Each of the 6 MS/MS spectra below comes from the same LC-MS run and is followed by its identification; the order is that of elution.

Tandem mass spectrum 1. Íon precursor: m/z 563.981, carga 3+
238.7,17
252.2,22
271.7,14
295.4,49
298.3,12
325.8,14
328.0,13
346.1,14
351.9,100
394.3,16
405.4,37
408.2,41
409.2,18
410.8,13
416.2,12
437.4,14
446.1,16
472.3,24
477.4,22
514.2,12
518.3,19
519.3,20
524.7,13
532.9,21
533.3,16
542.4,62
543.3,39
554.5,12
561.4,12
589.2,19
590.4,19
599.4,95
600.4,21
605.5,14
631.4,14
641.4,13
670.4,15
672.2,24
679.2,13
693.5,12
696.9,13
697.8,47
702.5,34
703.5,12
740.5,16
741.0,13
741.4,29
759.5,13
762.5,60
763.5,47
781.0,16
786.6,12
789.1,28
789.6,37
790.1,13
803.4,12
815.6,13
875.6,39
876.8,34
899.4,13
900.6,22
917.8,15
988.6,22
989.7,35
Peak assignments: y6 542.4; y7 599.4; y8 762.5; y9 875.6; y10 988.6; y14^2 696.9; y15^2 740.5; y16^2 789.1; b3 298.3; b6^2 295.4; b7 702.5; b7^2 351.9; b8 815.6; b8^2 408.2; b13^2 672.2; a6 561.4; y7 iso1 600.4; b7 iso1 703.5
Interpretation: IPSPGHILIYGPPGSGK, secure, 99%
Modified residues: none | Residues whose order the peaks leave open: P4-H6, G14-K17

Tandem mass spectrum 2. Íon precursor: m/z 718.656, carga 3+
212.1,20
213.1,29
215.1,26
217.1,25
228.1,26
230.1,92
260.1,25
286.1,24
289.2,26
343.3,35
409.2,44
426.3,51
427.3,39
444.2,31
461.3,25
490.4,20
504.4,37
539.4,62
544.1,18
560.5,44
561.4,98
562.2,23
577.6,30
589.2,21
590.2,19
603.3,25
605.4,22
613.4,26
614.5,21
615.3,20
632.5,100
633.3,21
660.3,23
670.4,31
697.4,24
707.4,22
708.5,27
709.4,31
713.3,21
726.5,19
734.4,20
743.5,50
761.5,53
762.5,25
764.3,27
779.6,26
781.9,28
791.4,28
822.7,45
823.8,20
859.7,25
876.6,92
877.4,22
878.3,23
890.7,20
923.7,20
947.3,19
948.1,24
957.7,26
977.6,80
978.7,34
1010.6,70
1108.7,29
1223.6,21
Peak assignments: y4 504.4; y5 561.4; y6 632.5; y7 761.5; y8 876.6; y9 977.6; y10 1108.7; y11 1223.6; b2 230.1; b3 343.3; b4 444.2; b6 743.5; b17^2 948.1; b2-18 212.1; b5-18 539.4; b6-17 726.5; b12^2 or y13-18^2 697.4; y5 iso1 562.2; y6 iso1 633.3; y7 iso1 762.5; y8 iso1 877.4; y9 iso1 978.7
Interpretation: DNLTLWTSDMTDEAGDEIK, secure, 99%
Modified residues: none | Residues whose order the peaks leave open: D1-N2, L5-W6, T7-S8, D16-E17, I18-K19

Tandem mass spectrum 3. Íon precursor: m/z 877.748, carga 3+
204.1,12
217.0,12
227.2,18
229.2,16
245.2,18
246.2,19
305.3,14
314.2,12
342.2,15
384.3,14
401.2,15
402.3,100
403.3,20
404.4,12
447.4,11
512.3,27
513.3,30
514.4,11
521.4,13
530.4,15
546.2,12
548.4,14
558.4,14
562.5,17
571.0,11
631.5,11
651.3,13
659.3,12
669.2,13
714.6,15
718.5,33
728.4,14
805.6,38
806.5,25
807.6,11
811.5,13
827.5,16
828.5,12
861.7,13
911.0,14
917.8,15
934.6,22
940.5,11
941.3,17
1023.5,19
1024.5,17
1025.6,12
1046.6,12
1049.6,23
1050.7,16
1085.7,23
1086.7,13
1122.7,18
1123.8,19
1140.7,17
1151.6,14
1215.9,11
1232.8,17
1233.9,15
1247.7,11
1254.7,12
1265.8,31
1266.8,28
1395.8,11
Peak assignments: y2 204.1; y3 305.3; y4 402.3; y5 530.4; y6 631.5; y7 718.5; y8 805.6; y9 934.6; y10 1049.6; y12 1265.8; b7 827.5; b8 940.5; b10 1140.7; y4-18 384.3; y12-18 1247.7; b9-18 1023.5; b10-18 1122.7; y4 iso1 403.3; y8 iso1 806.5; y10 iso1 1050.7; y12 iso1 1266.8
Interpretation: YGFSEENITVLIDTDESSTQPTGK, secure, 99%
Modified residues: none | Residues whose order the peaks leave open: Y1-N7, T9-V10, D13-T14, G23-K24

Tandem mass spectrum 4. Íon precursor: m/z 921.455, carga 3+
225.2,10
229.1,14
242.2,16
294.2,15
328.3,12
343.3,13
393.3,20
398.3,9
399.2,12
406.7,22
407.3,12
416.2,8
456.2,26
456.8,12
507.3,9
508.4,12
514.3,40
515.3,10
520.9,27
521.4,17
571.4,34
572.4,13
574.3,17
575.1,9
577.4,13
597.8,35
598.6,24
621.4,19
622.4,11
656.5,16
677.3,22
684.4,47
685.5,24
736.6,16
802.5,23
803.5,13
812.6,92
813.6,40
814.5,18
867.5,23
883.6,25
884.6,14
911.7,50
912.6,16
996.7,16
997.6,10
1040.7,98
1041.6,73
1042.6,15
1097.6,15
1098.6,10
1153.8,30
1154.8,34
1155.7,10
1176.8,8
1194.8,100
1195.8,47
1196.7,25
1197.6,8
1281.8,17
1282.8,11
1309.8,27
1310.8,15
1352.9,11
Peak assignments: y2 294.2; y3 393.3; y4 508.4; y5 621.4; y6 736.6; y7 867.5; y8 996.7; y9 1097.6; y10 1194.8; y10^2 597.8; y11 1309.8; b4 514.3; b5 571.4; b6 684.4; b7 812.6; b8 911.7; b9 1040.7; b9^2 520.9; b10 1153.8; b10^2 577.4; b11 1281.8; b12 1352.9; a6 656.5; a8 883.6; b4 iso1 515.3; b5 iso1 572.4; b6 iso1 685.5; b7 iso1 813.6; b8 iso1 912.6; y8 iso1 997.6; b9 iso1 1041.6; y9 iso1 1098.6; y10 iso1 1195.8; b11 iso1 1282.8; y11 iso1 1310.8
Interpretation: RELDGIQVELQATDPTEMDLDVFK, secure, 99%
Modified residues: none | Residues whose order the peaks leave open: R1-D4, F23-K24

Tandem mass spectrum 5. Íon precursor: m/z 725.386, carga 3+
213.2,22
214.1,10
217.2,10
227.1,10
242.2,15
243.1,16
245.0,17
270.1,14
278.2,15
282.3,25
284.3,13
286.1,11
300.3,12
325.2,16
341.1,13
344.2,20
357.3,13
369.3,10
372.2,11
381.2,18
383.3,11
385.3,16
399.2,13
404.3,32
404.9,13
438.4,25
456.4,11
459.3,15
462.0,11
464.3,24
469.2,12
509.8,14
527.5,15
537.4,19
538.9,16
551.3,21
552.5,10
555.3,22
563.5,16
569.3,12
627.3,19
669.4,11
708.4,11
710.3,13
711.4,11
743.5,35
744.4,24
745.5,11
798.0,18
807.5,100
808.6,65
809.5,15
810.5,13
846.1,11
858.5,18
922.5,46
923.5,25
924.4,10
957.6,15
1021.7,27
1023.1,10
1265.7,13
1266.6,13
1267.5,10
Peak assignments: y2 278.2; y4 464.3; y5 563.5; y6 710.3; y7 807.5; y7^2 404.3; y8 922.5; y8^2 462.0; y9 1021.7; y11 1265.7; b2 213.2; b3 300.3; b4 399.2; b6 555.3; b4-18 381.2; b6-18 537.4; b3-18 or y5^2 282.3; y7 iso1 808.6; y8 iso1 923.5
Interpretation: VLSVVGILQDEVDPM[Oxidation]VSVMK, probable, 95%
Modified residues: oxidation on M15 | Residues whose order the peaks leave open: V1-L2, V5-G6, I7-Q9, D10-E11, S17-V18, M19-K20

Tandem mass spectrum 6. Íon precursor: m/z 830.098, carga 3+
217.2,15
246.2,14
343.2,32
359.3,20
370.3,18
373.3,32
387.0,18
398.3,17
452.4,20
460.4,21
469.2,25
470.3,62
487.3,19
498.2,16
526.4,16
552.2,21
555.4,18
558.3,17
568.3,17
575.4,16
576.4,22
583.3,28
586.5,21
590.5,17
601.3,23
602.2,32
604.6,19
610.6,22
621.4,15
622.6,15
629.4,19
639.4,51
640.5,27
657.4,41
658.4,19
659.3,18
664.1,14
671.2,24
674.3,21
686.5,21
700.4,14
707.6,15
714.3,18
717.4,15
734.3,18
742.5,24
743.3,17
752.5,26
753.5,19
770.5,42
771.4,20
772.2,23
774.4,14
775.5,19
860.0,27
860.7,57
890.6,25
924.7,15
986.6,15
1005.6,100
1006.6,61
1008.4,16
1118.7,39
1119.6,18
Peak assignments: y2 246.2; y3 359.3; y4 460.4; y5 575.4; y7 775.5; y8 890.6; y9 1005.6; y10 1118.7; y16^2 860.0; b7 586.5; b8 657.4; b9 770.5; b11 924.7; b7-18 568.3; b8-18 639.4; b9-18 752.5; y5-17 or a7 558.3; b16^2 or a9 742.5; b8-18 iso1 640.5; b8 iso1 658.4; b9 iso1 771.4; y9 iso1 1006.6; y10 iso1 1119.6
Interpretation: AVGGSLTAIPGLSDMIDDTVDTIVK, secure, 99%
Modified residues: none | Residues whose order the peaks leave open: A1-T7, P10-G11, L12-M15, T19-V20, V24-K25

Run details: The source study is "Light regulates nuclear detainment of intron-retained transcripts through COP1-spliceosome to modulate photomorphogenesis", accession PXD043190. The sample was prepared from Arabidopsis thaliana. Conditions of this sample: genotype: DCS4 overexpression (Flag tag); treatment: immunoprecipitation bait DCS4 (Flag tag). Digestion of the proteins employed trypsin. The peptide ions were fragmented by HCD; the mass spectrometer was Orbitrap Fusion. Fragments were measured at unit resolution, so match them within 0.5 m/z.